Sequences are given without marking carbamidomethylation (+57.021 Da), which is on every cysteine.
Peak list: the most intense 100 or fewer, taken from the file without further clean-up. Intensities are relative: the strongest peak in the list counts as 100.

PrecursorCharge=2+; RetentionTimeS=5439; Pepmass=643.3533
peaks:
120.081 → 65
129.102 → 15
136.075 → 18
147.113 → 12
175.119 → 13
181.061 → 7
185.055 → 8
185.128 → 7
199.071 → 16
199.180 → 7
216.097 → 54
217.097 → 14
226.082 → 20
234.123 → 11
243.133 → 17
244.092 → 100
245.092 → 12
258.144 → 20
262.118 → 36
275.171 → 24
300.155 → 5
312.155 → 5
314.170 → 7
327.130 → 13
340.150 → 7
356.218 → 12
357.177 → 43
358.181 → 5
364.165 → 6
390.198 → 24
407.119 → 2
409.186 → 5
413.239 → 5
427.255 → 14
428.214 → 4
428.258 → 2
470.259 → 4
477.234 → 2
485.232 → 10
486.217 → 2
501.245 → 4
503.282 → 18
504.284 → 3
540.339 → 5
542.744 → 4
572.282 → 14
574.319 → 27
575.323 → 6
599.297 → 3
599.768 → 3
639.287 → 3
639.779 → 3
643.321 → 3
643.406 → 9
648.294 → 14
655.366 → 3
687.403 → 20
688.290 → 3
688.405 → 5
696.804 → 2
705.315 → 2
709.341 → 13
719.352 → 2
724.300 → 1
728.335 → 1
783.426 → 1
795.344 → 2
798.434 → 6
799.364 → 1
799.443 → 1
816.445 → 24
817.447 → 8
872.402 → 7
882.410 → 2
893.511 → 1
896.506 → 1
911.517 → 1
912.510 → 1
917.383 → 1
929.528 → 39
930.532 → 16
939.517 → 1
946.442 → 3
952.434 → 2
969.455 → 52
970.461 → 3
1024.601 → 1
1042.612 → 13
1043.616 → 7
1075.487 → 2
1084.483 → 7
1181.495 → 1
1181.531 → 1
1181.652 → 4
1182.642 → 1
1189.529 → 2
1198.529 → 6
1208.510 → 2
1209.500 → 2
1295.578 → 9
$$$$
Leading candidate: NEILEIALDQK
Match confidence: very high, 99%
Close rivals: none
Modified residues: none | Molecular formula: C56H96N14O20 | Precursor mass error: -0.4 ppm | Share of listed intensity explained: 57% | Bonds covered: 9 of 10 | From protein: Intraflagellar transport protein 80 homolog (IFT80, Q9P2H3) | Residues: 461-471 | Species: Homo sapiens | Residues the ladder does not order: N1-E2
Annotated peaks:
y1: 147.113
y2: 275.171
y3: 390.198
y4: 503.282
y5: 574.319
y6: 687.403
y7: 816.445
y8: 929.528
y9: 1042.612
b2: 244.092
b3: 357.177
b4: 470.259
b5: 599.297
b7: 783.426
b8: 896.506
y1-H2O: 129.102
y2-NH3: 258.144
y7-H2O: 798.434
y8-H2O: 911.517
y9-H2O: 1024.601
b2-H2O: 226.082
b3-NH3: 340.150
a2: 216.097
internal-IA: 185.128
internal-EI: 243.133
internal-ALD: 300.155
internal-EIA: 314.170
internal-EIL: 356.218
internal-IALD: 413.239
internal-LEIA: 427.255
internal-ALDQ: 428.214
b3 isotope: 358.181
internal-LEIA isotope: 428.258
y4 isotope: 504.284
y5 isotope: 575.323
y6 isotope: 688.405
y7-H2O isotope: 799.443
y7 isotope: 817.447
y8 isotope: 930.532
y9 isotope: 1043.616
Likely co-fragmented peptide: FNFLNPNDPYHAYYR (3+), giving y1 175.119, b2 262.118, b3 409.186, y3 501.245, y4 572.282, y5 709.341, y6 872.402, y7 969.455, y8 1084.483, y9 1198.529, y10 1295.578

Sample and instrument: Organisms in this study: Homo sapiens and Mus musculus. Digestion protease: trypsin. Acquisition instrument: Orbitrap Exploris 480.